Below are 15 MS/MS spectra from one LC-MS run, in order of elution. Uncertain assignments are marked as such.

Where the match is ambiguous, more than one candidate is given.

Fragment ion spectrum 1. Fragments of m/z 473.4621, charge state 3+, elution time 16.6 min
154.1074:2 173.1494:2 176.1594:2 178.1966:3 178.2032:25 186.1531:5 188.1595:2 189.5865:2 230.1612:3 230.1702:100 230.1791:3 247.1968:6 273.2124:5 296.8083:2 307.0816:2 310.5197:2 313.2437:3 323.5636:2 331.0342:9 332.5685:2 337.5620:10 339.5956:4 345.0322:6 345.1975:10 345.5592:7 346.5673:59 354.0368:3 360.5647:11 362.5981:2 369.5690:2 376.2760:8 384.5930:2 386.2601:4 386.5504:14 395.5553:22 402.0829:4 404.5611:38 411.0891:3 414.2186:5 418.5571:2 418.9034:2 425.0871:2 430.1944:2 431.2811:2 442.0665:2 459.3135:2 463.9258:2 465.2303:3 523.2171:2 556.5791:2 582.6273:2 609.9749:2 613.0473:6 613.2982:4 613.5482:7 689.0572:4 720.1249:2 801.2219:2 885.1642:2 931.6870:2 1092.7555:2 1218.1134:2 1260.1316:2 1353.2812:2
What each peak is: -
Best candidate: no confident match
Neutral mass: 1417.364 Da

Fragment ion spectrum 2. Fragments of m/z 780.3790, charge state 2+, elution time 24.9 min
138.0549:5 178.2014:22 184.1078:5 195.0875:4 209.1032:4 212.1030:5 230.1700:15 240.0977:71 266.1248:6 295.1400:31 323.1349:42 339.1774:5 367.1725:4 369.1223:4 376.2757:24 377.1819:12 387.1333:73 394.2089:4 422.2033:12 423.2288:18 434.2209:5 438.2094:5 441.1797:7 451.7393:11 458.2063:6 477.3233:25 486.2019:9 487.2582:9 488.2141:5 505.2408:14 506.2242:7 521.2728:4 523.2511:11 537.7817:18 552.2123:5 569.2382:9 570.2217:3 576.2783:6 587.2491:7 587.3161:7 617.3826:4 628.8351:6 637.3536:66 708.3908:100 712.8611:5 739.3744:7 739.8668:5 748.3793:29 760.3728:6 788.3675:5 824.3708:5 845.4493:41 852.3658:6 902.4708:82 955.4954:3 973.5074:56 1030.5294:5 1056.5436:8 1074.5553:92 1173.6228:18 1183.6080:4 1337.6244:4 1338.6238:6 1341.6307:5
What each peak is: -
Best candidate: no reliable match
Neutral mass: 1558.743 Da

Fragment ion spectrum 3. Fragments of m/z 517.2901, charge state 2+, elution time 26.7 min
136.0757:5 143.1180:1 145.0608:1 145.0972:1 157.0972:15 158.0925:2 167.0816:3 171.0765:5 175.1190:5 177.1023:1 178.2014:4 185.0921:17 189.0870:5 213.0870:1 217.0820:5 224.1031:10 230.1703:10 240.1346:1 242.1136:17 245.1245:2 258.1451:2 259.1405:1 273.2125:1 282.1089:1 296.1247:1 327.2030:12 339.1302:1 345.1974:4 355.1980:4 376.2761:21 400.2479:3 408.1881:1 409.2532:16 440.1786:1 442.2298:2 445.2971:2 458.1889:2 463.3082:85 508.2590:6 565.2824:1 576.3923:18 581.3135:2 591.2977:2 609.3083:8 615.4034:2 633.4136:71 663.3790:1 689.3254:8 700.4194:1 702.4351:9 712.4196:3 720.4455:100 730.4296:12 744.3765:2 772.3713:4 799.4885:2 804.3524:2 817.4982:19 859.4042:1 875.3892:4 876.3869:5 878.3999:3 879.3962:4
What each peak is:
| m/z | ion |
|---|---|
| 157.0972 | a2+ |
| 167.0816 | b2-H2O+ |
| 185.0921 | b2+ |
| 230.1703 | intact tag |
| 376.2761 | y1+ |
| 440.1786 | b5-H2O+ |
| 445.2971 | y2-H2O+ |
| 458.1889 | b5+ |
| 463.3082 | y2+ |
| 576.3923 | y3+ |
Best candidate: [+42.0106]-AASADLSK[+229.1629] - tentative
Neutral mass: 1032.566 Da

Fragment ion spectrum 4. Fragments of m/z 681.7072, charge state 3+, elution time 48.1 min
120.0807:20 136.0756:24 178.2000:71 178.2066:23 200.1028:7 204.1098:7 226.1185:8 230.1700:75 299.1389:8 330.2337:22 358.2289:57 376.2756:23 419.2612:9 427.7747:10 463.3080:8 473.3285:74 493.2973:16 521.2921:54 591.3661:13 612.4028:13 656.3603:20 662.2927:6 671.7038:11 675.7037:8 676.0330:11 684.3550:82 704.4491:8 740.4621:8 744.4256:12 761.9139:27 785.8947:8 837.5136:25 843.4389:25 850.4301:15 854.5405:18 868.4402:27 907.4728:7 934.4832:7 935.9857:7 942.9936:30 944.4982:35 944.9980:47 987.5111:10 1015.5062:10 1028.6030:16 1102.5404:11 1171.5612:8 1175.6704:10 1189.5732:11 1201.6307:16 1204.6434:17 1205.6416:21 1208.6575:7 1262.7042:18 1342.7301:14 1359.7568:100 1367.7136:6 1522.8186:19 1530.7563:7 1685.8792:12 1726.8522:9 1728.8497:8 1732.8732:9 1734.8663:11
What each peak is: -
Best candidate: no reliable match
Neutral mass: 2042.100 Da

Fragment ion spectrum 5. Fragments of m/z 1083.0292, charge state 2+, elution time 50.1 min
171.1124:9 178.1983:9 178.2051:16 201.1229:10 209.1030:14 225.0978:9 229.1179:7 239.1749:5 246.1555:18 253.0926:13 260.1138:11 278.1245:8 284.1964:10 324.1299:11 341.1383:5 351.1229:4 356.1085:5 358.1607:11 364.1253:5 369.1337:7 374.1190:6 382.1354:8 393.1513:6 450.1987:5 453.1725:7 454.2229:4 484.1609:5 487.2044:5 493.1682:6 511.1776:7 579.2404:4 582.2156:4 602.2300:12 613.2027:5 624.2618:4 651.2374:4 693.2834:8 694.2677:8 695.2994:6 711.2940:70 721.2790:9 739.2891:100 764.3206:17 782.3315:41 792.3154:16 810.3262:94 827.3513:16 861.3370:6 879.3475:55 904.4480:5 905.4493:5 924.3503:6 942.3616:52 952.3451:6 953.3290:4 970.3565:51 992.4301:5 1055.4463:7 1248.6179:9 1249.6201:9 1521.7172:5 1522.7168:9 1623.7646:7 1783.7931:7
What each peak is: -
Best candidate: no confident match
Neutral mass: 2164.044 Da

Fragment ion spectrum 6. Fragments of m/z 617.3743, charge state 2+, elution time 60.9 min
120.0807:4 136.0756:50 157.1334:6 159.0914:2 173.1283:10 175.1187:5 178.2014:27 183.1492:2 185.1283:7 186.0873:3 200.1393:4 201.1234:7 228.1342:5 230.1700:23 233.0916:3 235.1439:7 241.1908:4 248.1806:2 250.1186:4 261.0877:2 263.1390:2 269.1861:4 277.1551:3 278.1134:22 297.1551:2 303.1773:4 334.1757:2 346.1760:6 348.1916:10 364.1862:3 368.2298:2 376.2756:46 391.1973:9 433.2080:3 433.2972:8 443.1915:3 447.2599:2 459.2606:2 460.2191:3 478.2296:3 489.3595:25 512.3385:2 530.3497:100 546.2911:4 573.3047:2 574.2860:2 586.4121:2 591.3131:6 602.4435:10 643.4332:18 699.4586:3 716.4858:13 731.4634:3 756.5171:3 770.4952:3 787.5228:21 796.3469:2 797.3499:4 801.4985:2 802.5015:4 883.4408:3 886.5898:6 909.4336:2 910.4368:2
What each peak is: -
Best candidate: unknown
Neutral mass: 1232.734 Da

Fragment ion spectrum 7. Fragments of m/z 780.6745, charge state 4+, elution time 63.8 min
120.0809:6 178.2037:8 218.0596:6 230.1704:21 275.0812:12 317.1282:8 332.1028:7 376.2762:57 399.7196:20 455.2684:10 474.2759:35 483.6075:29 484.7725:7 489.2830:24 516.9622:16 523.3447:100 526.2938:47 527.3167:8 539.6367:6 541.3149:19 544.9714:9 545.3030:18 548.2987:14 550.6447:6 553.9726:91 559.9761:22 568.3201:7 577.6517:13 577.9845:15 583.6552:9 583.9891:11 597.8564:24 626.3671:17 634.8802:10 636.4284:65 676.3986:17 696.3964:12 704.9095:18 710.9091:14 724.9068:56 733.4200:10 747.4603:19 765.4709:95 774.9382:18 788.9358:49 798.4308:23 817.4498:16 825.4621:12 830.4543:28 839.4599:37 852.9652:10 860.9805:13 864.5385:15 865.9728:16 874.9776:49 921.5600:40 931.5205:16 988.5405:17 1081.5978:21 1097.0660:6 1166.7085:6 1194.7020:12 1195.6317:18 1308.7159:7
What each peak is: -
Best candidate: no peptide assigned
Neutral mass: 3118.669 Da

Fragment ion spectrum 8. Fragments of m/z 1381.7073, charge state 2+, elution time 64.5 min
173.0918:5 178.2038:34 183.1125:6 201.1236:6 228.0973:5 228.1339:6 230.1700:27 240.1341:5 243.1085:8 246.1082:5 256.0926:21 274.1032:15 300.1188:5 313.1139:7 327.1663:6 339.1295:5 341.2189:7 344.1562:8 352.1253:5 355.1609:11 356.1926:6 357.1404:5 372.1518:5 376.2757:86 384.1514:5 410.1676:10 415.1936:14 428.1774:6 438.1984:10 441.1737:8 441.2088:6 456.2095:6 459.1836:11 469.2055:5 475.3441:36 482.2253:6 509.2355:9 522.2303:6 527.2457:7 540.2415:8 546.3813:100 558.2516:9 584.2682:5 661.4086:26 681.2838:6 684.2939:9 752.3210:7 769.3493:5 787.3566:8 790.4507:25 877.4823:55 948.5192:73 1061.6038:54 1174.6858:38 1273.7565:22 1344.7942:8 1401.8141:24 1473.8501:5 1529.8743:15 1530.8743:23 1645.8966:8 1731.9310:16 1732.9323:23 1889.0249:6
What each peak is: -
Best candidate: no peptide assigned
Neutral mass: 2761.400 Da

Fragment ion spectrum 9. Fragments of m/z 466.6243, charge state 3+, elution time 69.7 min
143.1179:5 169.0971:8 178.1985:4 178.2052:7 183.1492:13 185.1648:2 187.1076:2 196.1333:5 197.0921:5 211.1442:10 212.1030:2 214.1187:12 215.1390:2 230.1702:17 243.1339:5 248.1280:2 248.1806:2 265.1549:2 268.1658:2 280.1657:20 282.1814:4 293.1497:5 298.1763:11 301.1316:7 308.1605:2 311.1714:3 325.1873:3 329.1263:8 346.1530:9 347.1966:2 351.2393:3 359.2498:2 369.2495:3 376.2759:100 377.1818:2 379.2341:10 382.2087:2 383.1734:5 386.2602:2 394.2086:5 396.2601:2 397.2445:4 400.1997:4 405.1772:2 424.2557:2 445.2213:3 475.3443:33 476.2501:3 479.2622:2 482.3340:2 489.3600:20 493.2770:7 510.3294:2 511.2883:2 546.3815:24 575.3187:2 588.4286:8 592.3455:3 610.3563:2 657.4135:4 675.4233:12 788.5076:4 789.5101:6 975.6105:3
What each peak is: -
Best candidate: none found
Neutral mass: 1396.851 Da

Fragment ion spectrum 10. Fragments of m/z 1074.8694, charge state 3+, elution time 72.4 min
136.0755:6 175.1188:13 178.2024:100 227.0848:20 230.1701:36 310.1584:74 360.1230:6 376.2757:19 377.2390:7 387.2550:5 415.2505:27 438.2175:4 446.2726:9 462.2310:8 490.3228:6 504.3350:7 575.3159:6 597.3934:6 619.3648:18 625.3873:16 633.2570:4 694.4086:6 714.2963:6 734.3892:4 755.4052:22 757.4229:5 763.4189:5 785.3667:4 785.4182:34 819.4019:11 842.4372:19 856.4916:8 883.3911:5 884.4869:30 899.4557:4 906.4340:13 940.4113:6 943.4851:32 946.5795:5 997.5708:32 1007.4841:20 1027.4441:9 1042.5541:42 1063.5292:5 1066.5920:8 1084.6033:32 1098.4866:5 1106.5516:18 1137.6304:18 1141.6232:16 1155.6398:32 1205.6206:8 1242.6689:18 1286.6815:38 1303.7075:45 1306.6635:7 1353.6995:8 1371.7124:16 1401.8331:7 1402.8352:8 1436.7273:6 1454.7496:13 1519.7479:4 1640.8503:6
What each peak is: -
Best candidate: unknown
Neutral mass: 3221.586 Da

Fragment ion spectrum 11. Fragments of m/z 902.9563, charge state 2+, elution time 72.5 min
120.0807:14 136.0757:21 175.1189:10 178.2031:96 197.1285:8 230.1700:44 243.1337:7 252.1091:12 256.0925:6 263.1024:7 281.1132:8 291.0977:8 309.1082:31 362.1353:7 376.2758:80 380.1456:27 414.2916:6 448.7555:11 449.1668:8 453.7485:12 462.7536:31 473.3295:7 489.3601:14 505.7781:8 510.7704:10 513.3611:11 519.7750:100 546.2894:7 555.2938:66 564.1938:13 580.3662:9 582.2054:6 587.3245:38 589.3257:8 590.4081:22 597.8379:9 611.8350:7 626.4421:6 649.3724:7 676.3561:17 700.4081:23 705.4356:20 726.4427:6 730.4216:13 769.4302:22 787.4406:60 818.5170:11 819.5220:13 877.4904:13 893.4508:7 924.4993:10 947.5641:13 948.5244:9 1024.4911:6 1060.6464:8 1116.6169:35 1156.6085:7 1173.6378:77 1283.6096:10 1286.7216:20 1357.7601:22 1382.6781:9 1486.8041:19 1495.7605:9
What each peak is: -
Best candidate: no peptide assigned
Neutral mass: 1803.898 Da

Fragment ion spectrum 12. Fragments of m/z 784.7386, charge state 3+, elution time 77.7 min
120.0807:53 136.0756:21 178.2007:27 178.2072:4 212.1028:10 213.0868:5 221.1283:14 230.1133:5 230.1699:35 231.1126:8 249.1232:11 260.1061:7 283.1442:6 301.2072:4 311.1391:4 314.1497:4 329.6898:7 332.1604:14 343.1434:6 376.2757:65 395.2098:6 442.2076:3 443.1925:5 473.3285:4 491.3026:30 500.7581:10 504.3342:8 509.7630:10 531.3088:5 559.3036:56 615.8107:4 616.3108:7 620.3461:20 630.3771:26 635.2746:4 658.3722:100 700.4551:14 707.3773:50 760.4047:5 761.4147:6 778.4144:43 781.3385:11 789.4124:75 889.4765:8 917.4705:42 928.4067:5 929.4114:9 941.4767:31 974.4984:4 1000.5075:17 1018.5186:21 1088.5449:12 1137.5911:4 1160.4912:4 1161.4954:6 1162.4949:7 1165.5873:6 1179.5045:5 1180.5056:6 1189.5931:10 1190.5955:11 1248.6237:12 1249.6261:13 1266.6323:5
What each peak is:
| m/z | ion |
|---|---|
| 120.0807 | imm F |
| 136.0756 | imm Y |
| 230.1699 | intact tag |
| 376.2757 | y1+ |
| 504.3342 | y2+ |
| 531.3088 | y7++ |
| 700.4551 | y4+ |
| 781.3385 | b4+ |
| 928.4067 | b5+ |
| 1160.4912 | b7-H2O+ |
| 1161.4954 | b7-H2O+ isotope |
| 1162.4949 | b7-H2O+ 2nd isotope |
Best candidate: [+229.1629]-EDC[+57.0215]FFYSLVFDPVQK[+229.1629] - tentative
Neutral mass: 2351.194 Da
Further peaks fit a co-eluting peptide: [+229.1629]-AGSNVMQTFTFYASEDK[+229.1629] [z=3] - y2+ 491.3026, b4+ 559.3036, y3+ 620.3461, b5+ 658.3722, y4+ 707.3773, y5+ 778.4144, b6+ 789.4124, b7+ 917.4705, y6+ 941.4767, b8+ 1018.5186, y7+ 1088.5449, b9+ 1165.5873, y8+ 1189.5931, b10+ 1266.6323

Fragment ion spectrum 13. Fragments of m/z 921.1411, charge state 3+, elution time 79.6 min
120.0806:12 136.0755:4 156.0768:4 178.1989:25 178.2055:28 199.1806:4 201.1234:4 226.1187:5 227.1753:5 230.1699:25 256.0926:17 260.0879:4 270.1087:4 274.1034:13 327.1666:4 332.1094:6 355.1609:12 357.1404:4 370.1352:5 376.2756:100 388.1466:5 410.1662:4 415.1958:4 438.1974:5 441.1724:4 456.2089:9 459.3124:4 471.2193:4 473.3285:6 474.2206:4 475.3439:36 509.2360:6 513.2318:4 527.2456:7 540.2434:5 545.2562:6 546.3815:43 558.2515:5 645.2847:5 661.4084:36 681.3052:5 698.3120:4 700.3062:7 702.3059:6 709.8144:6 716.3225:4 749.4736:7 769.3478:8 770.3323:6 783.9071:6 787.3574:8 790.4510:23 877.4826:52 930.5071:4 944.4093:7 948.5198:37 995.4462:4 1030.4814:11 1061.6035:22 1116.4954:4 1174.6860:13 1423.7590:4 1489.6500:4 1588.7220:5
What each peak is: -
Best candidate: no confident match
Neutral mass: 2760.401 Da

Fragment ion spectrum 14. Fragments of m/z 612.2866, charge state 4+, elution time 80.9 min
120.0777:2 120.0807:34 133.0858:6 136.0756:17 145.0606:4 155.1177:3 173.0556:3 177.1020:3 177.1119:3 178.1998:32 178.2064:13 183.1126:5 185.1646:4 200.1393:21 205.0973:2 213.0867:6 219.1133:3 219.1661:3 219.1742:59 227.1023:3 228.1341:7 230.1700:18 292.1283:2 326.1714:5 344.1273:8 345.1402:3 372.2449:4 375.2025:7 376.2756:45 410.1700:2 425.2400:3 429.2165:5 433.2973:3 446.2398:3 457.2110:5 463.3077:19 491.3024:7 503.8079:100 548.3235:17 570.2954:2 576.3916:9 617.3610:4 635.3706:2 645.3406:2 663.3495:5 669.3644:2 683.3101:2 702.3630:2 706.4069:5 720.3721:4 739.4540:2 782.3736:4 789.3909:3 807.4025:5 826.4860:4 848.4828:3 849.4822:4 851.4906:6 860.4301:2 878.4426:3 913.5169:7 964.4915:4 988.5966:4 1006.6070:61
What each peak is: -
Best candidate: no reliable match
Neutral mass: 2445.117 Da

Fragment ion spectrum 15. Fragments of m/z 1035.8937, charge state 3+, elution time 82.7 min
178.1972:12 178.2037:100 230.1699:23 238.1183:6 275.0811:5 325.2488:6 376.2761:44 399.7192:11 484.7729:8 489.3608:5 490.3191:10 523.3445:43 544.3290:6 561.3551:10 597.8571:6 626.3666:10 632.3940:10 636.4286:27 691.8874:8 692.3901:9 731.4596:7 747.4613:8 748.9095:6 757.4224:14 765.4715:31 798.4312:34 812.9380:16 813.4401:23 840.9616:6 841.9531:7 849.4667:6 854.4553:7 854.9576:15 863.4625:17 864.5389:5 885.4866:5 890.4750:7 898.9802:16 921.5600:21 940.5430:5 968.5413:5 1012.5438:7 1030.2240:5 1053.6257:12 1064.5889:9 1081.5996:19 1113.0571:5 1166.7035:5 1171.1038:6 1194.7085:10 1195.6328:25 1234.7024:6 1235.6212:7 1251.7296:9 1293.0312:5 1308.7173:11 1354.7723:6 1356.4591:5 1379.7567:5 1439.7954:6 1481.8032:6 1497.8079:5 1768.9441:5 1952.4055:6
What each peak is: -
Best candidate: unassigned
Neutral mass: 3104.659 Da

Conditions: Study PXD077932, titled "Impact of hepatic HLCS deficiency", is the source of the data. The sample material stems from Mus musculus. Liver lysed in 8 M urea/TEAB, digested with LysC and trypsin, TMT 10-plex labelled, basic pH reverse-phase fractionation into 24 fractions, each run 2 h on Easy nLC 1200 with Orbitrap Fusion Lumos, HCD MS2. The sample: run type: fraction series; material: liver; genotype: Hlcs floxed; time: 24 h fasted; tmt mix: eGFP-injected control and iCre-injected Hlcs liver knockout; fraction: 8. Digestion protease: trypsin. Instrument and fragmentation method: Orbitrap Fusion Lumos, HCD.